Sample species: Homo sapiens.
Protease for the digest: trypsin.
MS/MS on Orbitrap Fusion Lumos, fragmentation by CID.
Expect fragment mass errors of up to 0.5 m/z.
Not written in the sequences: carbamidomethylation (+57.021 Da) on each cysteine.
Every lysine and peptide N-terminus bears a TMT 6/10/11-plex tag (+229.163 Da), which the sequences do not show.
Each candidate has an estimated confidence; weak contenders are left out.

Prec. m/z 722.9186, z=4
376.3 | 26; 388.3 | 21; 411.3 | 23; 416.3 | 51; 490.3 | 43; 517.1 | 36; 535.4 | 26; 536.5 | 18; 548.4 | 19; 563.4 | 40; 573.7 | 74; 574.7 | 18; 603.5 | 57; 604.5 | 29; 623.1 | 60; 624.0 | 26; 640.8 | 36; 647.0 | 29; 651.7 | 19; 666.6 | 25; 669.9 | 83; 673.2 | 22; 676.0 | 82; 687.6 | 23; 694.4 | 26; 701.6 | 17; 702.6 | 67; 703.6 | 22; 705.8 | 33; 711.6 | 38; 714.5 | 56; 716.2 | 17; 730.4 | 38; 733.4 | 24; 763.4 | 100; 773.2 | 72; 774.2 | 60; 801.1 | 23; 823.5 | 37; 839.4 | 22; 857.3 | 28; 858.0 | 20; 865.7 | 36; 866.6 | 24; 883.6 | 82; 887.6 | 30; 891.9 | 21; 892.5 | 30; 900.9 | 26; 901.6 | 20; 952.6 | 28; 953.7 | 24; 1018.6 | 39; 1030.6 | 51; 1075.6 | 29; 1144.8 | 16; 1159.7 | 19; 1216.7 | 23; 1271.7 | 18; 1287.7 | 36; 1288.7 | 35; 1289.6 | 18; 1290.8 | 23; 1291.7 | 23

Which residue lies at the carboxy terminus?
Lysine (K).

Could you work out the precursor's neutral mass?
Taking the proton mass 1.00728 off the m/z and then multiplying by 4 gives 2887.645 Da.

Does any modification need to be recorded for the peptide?
No, none to report.

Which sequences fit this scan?
RPHLSVILVGENPASHSYVLNK - secure, 99%

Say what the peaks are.
y1 376.3 | y2 490.3 | b7++ 517.1 | b8++ 573.7 | y3 603.5 | y3 M+1 604.5 | b9++ 623.1 | b10++ or y16-H2O+++ 651.7 | y10++ 673.2 | y4 702.6 | y4 M+1 703.6 | b11++ 716.2 | b4 733.4 | b12++ 773.2 | b14++ 857.3 | y5 865.7 | y5 M+1 866.6 | b15++ 900.9 | y6 952.6 | y8-NH3 1159.7

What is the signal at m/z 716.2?
You are looking at b11++ at m/z 716.2, which corresponds to the first 11 residues (RPHLSVILVGE), charge 2+.

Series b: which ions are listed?
b4, b7, b8, b9, b11, b12, b14 and b15.